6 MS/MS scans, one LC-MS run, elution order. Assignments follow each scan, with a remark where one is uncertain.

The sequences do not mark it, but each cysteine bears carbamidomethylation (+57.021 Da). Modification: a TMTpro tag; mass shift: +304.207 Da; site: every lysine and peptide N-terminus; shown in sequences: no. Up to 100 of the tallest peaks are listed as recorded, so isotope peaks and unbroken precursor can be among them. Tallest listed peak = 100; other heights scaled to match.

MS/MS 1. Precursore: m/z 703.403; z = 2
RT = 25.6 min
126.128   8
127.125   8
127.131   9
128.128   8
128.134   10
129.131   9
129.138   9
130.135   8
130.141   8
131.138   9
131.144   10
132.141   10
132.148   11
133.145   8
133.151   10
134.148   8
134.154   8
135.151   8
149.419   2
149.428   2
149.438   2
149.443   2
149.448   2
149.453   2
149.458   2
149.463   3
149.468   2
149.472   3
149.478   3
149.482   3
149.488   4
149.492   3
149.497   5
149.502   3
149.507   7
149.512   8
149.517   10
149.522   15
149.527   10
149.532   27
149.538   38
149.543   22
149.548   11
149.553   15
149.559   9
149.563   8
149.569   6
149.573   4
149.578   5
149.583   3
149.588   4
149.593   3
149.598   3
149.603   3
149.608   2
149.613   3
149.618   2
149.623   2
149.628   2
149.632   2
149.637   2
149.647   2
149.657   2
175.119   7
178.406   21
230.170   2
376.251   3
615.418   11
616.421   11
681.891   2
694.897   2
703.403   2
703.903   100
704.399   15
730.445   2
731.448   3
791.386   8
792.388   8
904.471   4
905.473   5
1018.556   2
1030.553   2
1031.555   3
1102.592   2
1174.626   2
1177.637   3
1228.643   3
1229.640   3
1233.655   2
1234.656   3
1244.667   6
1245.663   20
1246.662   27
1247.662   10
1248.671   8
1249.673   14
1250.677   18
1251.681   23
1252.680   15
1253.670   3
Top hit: AGNEDIITLR
How sure: leaning
Labelled peaks:
615.42: y5
132.15: reporter ion
132.14: reporter ion
133.15: reporter ion
131.14: reporter ion
128.13: reporter ion
129.13: reporter ion
129.14: reporter ion
131.14: reporter ion
127.13: reporter ion
133.15: reporter ion
130.14: reporter ion
134.15: reporter ion
134.15: reporter ion
126.13: reporter ion
130.14: reporter ion
128.13: reporter ion
127.13: reporter ion
791.39: b5
792.39: b5 M+1
135.15: reporter ion
175.12: y1
904.47: b6
376.25: b1
1030.55: y9
703.40: p++
730.45: y6

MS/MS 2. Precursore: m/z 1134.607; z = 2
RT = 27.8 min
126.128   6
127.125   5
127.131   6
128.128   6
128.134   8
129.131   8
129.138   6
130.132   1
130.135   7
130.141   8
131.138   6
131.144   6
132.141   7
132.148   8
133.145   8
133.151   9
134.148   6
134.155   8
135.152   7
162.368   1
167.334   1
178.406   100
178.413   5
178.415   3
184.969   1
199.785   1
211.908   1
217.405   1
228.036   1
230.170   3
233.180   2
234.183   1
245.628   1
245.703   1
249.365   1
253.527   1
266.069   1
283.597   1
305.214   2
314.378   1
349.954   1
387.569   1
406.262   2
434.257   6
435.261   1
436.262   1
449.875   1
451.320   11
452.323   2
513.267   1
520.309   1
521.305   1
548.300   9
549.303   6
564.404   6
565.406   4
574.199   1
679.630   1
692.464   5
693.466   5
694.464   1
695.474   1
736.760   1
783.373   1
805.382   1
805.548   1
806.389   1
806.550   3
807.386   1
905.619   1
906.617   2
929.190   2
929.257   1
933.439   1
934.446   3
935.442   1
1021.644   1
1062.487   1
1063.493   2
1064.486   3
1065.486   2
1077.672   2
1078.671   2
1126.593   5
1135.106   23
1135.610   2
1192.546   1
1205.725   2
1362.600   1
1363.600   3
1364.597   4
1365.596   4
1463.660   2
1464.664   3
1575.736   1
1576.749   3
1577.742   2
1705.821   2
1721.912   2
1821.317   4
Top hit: ENPCQEQGDVIQIK selected as M+2
How sure: confident
Labelled peaks:
451.32: y1
548.30: b2
133.15: reporter ion
134.16: reporter ion
128.13: reporter ion
129.13: reporter ion
130.14: reporter ion
133.15: reporter ion
132.15: reporter ion
135.15: reporter ion
132.14: reporter ion
130.14: reporter ion
434.26: b1
127.13: reporter ion
564.40: y2
131.14: reporter ion
134.15: reporter ion
128.13: reporter ion
129.14: reporter ion
549.30: b2 M+1
126.13: reporter ion
131.14: reporter ion
693.47: y3 M+1
692.46: y3
127.13: reporter ion
1364.60: b9 M+2
565.41: y2 M+1
1365.60: b9 M+3
934.45: b5 M+1
806.55: y4 M+1
1363.60: b9 M+1
452.32: y1 M+1
305.21: tag ion
406.26: a1
1063.49: b6 M+1
1062.49: b6
435.26: b1 M+1
935.44: b5 M+2
1362.60: b9
805.55: y4
806.39: b4 M+1
520.31: a2
807.39: b4 M+2
694.46: y3 M+2
933.44: b5
695.47: y3 M+3
805.38: b4
130.13: reporter ion

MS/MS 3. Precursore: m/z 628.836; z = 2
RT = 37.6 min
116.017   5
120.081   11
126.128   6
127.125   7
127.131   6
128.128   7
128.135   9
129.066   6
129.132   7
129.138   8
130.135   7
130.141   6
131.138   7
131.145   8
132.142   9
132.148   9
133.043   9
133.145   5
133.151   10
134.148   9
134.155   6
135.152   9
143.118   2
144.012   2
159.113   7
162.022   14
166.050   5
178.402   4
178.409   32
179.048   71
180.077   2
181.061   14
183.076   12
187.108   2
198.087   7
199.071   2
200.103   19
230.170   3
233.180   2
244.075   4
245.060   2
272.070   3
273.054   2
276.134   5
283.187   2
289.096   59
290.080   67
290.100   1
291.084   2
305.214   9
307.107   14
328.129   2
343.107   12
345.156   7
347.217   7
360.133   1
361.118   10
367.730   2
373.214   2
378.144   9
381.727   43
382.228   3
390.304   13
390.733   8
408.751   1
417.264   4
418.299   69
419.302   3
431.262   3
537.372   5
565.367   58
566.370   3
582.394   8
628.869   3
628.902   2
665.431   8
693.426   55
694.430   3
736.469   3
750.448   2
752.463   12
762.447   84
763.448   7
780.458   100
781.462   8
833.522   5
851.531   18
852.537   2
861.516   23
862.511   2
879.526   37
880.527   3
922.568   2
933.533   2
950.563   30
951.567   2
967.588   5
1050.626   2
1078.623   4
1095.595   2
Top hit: LFQSVAQC
How sure: confident
Labelled peaks:
780.46: b4
762.45: b4-H2O
179.05: y1
418.30: b1
290.08: y2-NH3
289.10: y2-H2O
565.37: b2
693.43: b3
879.53: b5
950.56: b6
861.52: b5-H2O
200.10: internal AQ
851.53: a5
307.11: y2
390.30: a1
752.46: a4
120.08: imm(F)
361.12: y3-NH3
133.15: reporter ion
132.14: reporter ion
134.15: reporter ion
133.04: imm(C(cam))
132.15: reporter ion
135.15: reporter ion
378.14: y3
128.14: reporter ion
305.21: tag ion
129.14: reporter ion
665.43: a3
131.15: reporter ion
781.46: b4 M+1
127.13: reporter ion
763.45: b4-H2O M+1
129.13: reporter ion
131.14: reporter ion
130.14: reporter ion
159.11: internal SV-CO
128.13: reporter ion
126.13: reporter ion
127.13: reporter ion
134.16: reporter ion
130.14: reporter ion
537.37: a2
276.13: internal FQ
133.15: reporter ion
1078.62: b7
880.53: b5 M+1
566.37: b2 M+1
694.43: b3 M+1
419.30: b1 M+1
922.57: a6
951.57: b6 M+1
187.11: internal SV
291.08: y2-NH3 M+1
933.53: b6-NH3
1050.63: a7
852.54: a5 M+1
290.10: y2-H2O M+1
360.13: y3-H2O

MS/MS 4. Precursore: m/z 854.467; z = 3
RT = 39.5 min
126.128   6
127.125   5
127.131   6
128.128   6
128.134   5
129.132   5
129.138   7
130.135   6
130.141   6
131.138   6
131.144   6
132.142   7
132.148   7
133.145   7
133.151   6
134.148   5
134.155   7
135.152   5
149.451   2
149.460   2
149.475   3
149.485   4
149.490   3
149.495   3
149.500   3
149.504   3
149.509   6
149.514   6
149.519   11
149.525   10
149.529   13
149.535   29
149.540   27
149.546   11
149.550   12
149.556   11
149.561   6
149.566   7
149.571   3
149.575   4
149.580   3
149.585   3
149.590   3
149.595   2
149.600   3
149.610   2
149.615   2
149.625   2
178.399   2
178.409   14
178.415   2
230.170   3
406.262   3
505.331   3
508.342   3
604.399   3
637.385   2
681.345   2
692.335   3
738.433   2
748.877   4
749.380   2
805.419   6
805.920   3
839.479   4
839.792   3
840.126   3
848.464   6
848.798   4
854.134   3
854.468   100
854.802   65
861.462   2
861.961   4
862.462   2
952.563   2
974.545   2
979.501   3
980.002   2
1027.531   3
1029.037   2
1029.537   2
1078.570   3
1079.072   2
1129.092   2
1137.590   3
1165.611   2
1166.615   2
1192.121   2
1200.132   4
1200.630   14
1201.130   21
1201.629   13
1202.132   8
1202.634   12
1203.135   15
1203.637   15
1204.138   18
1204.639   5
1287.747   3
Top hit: no peptide assigned

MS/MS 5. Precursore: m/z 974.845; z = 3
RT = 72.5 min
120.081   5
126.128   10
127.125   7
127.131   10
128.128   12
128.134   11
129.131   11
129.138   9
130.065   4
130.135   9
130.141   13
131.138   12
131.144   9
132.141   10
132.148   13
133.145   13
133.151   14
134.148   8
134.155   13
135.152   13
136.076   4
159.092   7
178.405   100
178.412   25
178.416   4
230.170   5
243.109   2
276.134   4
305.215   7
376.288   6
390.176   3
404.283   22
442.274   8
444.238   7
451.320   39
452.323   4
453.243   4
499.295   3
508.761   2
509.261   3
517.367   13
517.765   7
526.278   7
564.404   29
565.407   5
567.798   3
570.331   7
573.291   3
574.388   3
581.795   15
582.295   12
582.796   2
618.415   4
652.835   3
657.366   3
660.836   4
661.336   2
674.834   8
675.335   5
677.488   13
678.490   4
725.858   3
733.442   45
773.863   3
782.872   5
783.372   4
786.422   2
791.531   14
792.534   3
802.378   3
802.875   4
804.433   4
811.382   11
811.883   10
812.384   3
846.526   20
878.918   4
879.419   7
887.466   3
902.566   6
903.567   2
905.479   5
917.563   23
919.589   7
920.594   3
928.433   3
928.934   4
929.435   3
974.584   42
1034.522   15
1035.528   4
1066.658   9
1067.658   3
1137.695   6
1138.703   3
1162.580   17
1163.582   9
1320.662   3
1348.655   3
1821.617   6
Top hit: HGASFTEQWTDGYAFQNLIK selected as M+1
How sure: confident
Labelled peaks:
451.32: y1
564.40: y2
1162.58: b8
581.80: b8++
1034.52: b7
133.15: reporter ion
791.53: y4
132.15: reporter ion
134.16: reporter ion
677.49: y3
130.14: reporter ion
135.15: reporter ion
133.15: reporter ion
128.13: reporter ion
582.30: b8++ M+1
131.14: reporter ion
129.13: reporter ion
128.13: reporter ion
811.38: b12++
132.14: reporter ion
811.88: b12++ M+1
126.13: reporter ion
127.13: reporter ion
1163.58: b8 M+1
130.14: reporter ion
131.14: reporter ion
1066.66: y6
129.14: reporter ion
442.27: b1
134.15: reporter ion
674.83: b9++
127.13: reporter ion
570.33: b3
444.24: b6-H2O++
919.59: y5
517.77: b7++
159.09: imm(W)
305.22: tag ion
1137.70: y7
902.57: y5-NH3
565.41: y2 M+1
782.87: b11++
905.48: b6
675.34: b9++ M+1
120.08: imm(F)
452.32: y1 M+1
804.43: b5
802.88: b12-NH3++
1035.53: b7 M+1
453.24: b6++
783.37: b11++ M+1
136.08: imm(Y)
276.13: internal FQ
678.49: y3 M+1
928.93: b14++ M+1
1138.70: y7 M+1
920.59: y5 M+1
792.53: y4 M+1
773.86: b11-H2O++
1067.66: y6 M+1
499.30: b2
1348.66: b9
928.43: b14++
390.18: internal FQN
887.47: b6-H2O
657.37: b4
802.38: b12-H2O++
1320.66: a9
812.38: b12++ M+2
509.26: b7-H2O++ M+1
929.44: b14++ M+2
508.76: b7-H2O++
786.42: b5-H2O
243.11: internal QN
582.80: b8++ M+2
903.57: y5-NH3 M+1

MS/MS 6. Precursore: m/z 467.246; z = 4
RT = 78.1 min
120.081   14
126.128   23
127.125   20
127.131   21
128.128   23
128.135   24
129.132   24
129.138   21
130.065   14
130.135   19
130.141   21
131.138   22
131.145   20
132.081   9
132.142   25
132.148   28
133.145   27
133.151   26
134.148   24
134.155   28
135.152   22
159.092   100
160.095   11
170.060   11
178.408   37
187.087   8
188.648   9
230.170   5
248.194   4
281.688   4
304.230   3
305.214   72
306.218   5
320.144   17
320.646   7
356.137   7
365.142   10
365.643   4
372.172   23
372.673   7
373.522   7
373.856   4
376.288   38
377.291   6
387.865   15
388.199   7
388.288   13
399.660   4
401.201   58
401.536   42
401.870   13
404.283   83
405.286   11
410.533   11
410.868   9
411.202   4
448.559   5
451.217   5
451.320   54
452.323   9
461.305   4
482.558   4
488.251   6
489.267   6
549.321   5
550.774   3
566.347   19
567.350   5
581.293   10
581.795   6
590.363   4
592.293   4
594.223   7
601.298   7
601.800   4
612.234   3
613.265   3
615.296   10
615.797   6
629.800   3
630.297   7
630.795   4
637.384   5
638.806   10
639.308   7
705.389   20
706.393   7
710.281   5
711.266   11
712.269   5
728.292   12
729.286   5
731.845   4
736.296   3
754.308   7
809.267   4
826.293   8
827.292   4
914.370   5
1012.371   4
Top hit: unassigned

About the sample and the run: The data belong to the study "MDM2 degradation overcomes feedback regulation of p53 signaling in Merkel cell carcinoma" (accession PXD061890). Sample from Homo sapiens. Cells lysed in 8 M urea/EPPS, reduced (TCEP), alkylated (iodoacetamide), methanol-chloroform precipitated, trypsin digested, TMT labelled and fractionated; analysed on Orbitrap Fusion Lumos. The digesting enzyme was trypsin. MS2 spectra: HCD, acquired on Orbitrap Fusion Lumos.